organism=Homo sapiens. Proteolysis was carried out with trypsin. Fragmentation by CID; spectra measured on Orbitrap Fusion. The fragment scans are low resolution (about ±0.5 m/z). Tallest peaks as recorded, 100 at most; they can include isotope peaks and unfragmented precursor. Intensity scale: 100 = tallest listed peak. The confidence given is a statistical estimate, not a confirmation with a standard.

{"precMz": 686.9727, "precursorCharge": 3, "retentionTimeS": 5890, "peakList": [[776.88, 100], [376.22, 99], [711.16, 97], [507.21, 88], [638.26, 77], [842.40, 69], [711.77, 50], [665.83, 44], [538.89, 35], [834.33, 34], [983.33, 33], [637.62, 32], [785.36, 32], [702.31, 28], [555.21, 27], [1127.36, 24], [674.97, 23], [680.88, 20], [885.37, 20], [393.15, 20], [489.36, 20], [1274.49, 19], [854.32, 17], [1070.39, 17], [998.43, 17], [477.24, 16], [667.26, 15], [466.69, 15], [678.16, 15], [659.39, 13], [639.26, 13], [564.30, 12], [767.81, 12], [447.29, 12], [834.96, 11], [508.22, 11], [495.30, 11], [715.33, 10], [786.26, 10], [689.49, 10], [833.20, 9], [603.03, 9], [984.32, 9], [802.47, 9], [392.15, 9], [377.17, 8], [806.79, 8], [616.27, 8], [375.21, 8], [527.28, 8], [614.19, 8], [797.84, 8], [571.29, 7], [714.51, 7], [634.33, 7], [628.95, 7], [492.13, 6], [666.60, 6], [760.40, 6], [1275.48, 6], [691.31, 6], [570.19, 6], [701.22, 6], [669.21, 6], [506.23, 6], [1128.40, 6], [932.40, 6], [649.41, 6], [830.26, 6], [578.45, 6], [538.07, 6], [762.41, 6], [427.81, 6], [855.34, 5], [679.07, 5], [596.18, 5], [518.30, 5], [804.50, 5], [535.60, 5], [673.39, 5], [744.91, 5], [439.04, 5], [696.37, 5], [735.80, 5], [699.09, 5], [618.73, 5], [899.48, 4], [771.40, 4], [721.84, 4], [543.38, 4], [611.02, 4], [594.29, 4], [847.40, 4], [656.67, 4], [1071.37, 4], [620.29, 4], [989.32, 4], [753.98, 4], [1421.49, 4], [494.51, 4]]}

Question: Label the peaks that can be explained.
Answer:
y1 +K[+229.1629]: 376.22
y2 +M: 507.21
y3 +M: 638.26
y4 +M[+15.9949]: 785.36
y4^2: 393.15
y5 +F: 932.40
y5^2: 466.69
y6^2 +G: 495.30
y7^2 +S: 538.89
b3 +[+229.1629]-C[+57.0215]DE: 634.33
b4 +G: 691.31
b5 +Y: 854.32
b6 +E: 983.33
b6^2: 492.13
b7 +S: 1070.39
b8 +G: 1127.36
b8^2: 564.30
b9 +F: 1274.49
b9^2: 637.62
b10 +M[+15.9949]: 1421.49
b10^2: 711.16
b11^2 +M: 776.88
b12^2 +M: 842.40
y3-18: 620.29
b3-18: 616.27
b8-18^2: 555.21
b10-18^2: 702.31
b11-18^2: 767.81
b12-18^2: 833.20
a2: 477.24
p-18^3: 680.88
y1 13C: 377.17
y2 13C: 508.22
y3 13C: 639.26
y4 13C: 786.26
b5 13C: 855.34
b6 13C: 984.32
b7 13C: 1071.37
b8 13C: 1128.40
b9 13C: 1275.48

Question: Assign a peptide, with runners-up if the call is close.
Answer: [+229.1629]-C[+57.0215]DEGYESGFM[+15.9949]MMK[+229.1629] (near certain)